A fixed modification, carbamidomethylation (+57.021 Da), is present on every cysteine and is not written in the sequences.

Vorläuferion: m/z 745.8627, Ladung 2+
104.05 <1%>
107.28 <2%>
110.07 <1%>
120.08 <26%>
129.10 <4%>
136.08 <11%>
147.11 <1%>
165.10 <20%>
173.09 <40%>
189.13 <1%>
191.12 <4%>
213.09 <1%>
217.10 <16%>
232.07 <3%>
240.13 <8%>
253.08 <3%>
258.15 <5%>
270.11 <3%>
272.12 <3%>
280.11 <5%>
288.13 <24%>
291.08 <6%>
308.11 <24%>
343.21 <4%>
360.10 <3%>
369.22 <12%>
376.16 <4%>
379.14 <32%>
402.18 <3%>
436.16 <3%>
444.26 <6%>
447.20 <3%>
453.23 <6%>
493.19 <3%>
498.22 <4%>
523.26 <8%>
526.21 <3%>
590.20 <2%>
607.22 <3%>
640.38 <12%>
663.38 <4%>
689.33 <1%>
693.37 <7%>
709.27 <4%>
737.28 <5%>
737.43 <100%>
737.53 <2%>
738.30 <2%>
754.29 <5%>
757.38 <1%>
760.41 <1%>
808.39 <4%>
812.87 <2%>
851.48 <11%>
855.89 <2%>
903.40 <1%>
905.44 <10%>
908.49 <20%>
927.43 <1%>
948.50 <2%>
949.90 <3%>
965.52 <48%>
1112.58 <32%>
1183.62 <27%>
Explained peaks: 189.13 -> y1, 343.21 -> y3, 444.26 -> y4, 640.38 -> y6, 737.43 -> y7, 369.22 -> y7^2+, 908.49 -> y9, 965.52 -> y10, 1112.58 -> y11, 1183.62 -> y12, 308.11 -> b2, 379.14 -> b3, 526.21 -> b4, 754.29 -> b7, 948.50 -> y10-17, 280.11 -> a2, 498.22 -> a4, 232.07 -> int CA, 240.13 -> int VTG-18, 258.15 -> int VTG, 376.16 -> int FGGN, 436.16 -> int CAFG, 120.08 -> Imm-F
Rank 1: FCAFGGNPPVTGPR(me)
Match confidence: 99%
PTMs: methylation on R14 | Share of listed intensity explained: 62% | Cleavages seen: 9 of 13 | Observed mass: 1489.711 Da | Order not fixed by the main ion series: F1-C2, G6-N7, P9-V10, G12-P13

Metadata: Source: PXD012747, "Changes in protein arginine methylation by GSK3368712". The sample was prepared from Homo sapiens. Digestion protease: trypsin. MS/MS fragmentation: HCD.